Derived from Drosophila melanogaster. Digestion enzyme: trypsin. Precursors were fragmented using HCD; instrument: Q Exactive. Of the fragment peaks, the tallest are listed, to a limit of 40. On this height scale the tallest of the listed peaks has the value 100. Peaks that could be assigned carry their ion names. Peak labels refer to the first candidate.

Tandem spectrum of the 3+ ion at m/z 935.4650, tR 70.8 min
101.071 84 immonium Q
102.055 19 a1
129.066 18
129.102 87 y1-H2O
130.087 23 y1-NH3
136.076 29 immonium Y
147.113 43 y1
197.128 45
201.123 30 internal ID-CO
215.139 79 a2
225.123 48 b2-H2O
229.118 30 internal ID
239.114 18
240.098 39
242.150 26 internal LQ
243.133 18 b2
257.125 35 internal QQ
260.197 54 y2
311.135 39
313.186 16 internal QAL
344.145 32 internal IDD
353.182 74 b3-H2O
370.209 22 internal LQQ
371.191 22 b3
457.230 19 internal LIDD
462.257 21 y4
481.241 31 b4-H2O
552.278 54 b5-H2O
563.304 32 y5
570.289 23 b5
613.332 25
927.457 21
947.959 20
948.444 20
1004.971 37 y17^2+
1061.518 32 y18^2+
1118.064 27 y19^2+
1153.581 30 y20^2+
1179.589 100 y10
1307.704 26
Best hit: ELQQALIDDINDEKPYNEITSDIK
ID confidence: 0.99
PTMs: none
Formula: C121H194N30O46
Theoretical neutral mass: 2803.3763 Da
Intensity explained: 81%
Bond coverage: 11 of 23
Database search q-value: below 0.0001
Species: Drosophila melanogaster
Precursor neutral mass: 2803.373 Da
Residues the ladder does not order: E1-L2, D8-K14, P15-I19, S21-D22